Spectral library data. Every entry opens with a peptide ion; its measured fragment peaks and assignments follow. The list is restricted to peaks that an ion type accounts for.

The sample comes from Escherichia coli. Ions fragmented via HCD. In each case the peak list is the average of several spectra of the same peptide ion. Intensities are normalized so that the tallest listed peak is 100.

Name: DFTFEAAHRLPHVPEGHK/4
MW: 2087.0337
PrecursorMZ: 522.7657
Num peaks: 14
147.113 10 y(1)
235.106 100 a(2)
263.103 13 b(2)
275.143 7 y(5)-H2O++
341.193 10 y(3)
346.140 5 b(3)-H2O
421.182 10 int PEGH
429.217 19 b(11)+++
549.275 14 y(5)-H2O
567.289 42 y(5)
666.349 6 y(6)
689.381 31 y(12)++
724.899 7 y(13)++
789.422 7 y(14)++
P(correct): 0.99

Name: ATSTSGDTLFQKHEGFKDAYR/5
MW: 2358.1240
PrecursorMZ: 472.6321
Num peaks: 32
173.093 49 b(2)
175.120 49 y(1)
187.145 33 int TL-CO
215.140 12 int TL
260.089 21 int SGD
274.105 19 int GDT
276.136 28 int FQ
338.185 13 y(2)
409.220 54 y(3)
428.722 29 y(7)++
484.242 12 y(8)-H2O++
493.244 18 y(8)++
509.258 86 y(12)+++
524.250 61 y(4)
546.954 34 y(13)+++
561.772 66 y(9)++
580.637 37 y(14)+++
618.979 25 y(15)+++
625.819 54 y(10)++
637.986 47 y(16)+++
652.338 35 y(5)
666.997 81 y(17)+++
680.844 22 y(11)-H2O++
681.338 38 y(11)-NH3++
689.850 32 y(11)++
763.383 100 y(12)++
819.926 34 y(13)++
856.433 45 y(7)
870.451 27 y(14)++
956.473 17 y(16)++
985.477 31 y(8)
1122.540 31 y(9)
P(correct): 0.99